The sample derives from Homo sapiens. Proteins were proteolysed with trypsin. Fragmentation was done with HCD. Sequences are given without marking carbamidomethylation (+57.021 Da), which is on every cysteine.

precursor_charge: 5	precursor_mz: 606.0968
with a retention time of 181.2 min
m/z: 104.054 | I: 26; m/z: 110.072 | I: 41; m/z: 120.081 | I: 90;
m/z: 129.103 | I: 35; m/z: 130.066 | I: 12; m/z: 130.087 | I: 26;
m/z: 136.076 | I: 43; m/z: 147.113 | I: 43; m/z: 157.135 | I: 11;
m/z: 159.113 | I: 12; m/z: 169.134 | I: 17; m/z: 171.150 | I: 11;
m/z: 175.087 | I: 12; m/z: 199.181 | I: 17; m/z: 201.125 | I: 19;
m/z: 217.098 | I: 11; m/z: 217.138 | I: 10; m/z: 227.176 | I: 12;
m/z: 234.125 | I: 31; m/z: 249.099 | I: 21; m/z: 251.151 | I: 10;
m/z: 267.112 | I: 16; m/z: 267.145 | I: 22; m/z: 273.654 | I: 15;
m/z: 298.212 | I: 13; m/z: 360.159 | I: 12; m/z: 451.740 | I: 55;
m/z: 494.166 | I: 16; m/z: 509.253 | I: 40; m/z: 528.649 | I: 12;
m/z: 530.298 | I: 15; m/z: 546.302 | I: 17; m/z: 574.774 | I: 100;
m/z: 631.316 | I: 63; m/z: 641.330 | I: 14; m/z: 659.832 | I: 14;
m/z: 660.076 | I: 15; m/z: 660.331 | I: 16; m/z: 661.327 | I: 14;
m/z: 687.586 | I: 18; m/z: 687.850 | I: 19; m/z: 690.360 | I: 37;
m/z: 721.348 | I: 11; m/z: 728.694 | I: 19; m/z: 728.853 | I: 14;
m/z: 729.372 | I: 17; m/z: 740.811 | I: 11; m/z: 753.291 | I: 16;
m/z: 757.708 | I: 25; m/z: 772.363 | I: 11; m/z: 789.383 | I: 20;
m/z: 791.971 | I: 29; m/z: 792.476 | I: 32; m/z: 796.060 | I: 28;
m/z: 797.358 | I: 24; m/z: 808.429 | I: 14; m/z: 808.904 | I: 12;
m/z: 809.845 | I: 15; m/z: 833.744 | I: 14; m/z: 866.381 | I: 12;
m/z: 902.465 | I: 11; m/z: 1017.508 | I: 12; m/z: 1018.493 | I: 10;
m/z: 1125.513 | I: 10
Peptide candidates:
1. N(deam)FEHLNSDFDRYLLLMDLQDRNEK | 0.65
2. NFEHLN(deam)SDFDRYLLLMDLQDRNEK | 0.30
Localization is not certain.
Neutral mass: 3025.448 Da
Annotated peaks (first sequence): immonium M (104.054), immonium H (110.072), immonium F (120.081), y1-18 (129.103), y2-17(2+) (130.066), y1-17 (130.087), immonium Y (136.076), y1 (147.113), int(LL-28) (199.181), int(LL) (227.176), int(EH-18) (249.099), int(HL) (251.151), int(EH) (267.112), y4(2+) (273.654), int(LMD) (360.159), y7(2+) (451.740), y8(2+) (509.253), y4 (546.302), y9(2+) (574.774), y10(2+) (631.316), y15(3+) (641.330), y5 (661.327), y11(2+) (687.850), y16(3+) (690.360), y17(3+) (728.694), y18(3+) (757.708), y6-17 (772.363), y6 (789.383), y7 (902.465), y8 (1017.508)